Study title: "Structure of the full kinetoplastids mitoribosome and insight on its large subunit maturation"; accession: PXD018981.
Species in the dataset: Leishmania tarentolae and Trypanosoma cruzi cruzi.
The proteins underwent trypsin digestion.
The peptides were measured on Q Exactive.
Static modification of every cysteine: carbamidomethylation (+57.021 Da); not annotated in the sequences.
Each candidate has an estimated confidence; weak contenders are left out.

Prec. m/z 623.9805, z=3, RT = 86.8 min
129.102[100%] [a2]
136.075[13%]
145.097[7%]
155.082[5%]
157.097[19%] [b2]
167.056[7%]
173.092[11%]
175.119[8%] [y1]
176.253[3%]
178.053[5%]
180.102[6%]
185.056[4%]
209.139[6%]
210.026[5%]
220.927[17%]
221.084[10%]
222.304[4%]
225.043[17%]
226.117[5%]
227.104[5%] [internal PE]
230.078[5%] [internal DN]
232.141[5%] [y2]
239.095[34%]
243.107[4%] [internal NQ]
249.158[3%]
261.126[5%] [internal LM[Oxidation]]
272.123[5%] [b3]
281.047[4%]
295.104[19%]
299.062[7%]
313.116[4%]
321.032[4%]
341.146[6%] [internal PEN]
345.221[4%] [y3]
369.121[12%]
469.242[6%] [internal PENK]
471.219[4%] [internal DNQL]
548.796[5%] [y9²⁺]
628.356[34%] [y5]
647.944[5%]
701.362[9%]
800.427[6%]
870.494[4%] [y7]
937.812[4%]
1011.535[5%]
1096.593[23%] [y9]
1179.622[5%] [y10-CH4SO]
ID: GVDNQLM[Oxidation]PENKPWLGR
Assignment confidence: 0.99
Runners-up: none found
Monoisotopic mass: 1868.9203 Da; Matched intensity: 50%; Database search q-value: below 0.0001; Protein match: Uncharacterized protein (LtaPh_2822600, A0A640KM97); Organism: Leishmania tarentolae; Observed mass: 1868.920 Da